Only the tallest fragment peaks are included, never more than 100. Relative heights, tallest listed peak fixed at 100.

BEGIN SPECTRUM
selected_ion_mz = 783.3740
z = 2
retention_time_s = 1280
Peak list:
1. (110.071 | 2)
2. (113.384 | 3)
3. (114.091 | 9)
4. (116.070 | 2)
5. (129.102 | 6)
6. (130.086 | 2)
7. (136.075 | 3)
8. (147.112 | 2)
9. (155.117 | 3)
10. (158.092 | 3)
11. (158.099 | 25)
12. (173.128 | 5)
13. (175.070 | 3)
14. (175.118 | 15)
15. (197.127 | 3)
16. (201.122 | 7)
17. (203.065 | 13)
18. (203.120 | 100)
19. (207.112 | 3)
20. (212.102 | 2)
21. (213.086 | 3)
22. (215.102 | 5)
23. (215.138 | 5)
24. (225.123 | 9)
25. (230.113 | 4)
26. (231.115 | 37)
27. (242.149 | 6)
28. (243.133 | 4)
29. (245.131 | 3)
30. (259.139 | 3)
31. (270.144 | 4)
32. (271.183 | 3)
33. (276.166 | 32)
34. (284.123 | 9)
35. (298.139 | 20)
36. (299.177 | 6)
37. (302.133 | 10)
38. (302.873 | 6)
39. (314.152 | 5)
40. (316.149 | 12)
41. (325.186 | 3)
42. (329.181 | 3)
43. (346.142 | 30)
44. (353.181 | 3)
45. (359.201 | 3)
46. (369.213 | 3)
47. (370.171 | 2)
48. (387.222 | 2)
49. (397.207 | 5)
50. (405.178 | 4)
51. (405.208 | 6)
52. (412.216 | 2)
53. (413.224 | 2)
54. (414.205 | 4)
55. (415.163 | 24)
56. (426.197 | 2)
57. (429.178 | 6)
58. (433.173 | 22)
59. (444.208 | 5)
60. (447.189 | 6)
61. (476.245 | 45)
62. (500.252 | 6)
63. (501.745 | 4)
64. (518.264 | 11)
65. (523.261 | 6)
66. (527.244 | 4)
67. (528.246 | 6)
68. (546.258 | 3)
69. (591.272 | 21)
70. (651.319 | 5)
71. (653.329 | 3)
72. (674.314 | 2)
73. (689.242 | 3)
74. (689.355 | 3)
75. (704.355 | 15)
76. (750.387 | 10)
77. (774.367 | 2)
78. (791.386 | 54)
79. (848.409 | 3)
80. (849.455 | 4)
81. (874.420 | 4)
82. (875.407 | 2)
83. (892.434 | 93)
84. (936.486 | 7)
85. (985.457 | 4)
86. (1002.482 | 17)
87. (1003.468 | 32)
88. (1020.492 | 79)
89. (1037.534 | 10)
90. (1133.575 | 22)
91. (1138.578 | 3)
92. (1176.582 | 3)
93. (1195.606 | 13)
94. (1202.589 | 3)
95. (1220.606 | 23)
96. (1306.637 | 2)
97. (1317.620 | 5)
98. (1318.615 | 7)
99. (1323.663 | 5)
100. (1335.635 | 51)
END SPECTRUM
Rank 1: MVDSLQTSLDAETR
Assignment confidence: almost certain, 99%
PTMs: none
Explained intensity: 78%
Cleavages seen: 12 of 13
Precursor neutral mass: 1564.733 Da
Peak assignments:
y1 175.118
y2 276.166
y3 405.208
y4 476.245
y5 591.272
y6 704.355
y7 791.386
y8 892.434
y9 1020.492
y10 1133.575
y11 1220.606
y12 1335.635
b2 231.115
b3 346.142
b4 433.173
b5 546.258
b6 674.314
y1-NH3 158.092
y2-NH3 259.139
y8-H2O 874.420
y8-NH3 875.407
y9-H2O 1002.482
y9-NH3 1003.468
y9-H2O^2 501.745
y11-H2O 1202.589
y12-H2O 1317.620
y12-NH3 1318.615
b4-H2O 415.163
b5-H2O 528.246
a2 203.120
a4 405.178
a5 518.264
precursor-H2O^2 774.367
internal SL-CO 173.128
internal DS-CO 175.070
internal SL 201.122
internal DS 203.065
internal QT-H2O 212.102
internal VD 215.102
internal QT 230.113
internal LQ 242.149
internal VDS-H2O 284.123
internal DSL-H2O 298.139
internal VDS 302.133
internal DSL 316.149
internal SLQ 329.181
internal DSLQ 444.208

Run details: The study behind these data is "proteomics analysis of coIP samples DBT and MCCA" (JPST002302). This sample is of Mus musculus origin. Conditions of this sample: genotype: wild type; treatment: anti-DBT antibody pull-down. Peptides were generated by digestion with trypsin. Mass spectrometer: Q Exactive. Fragmentation method: HCD.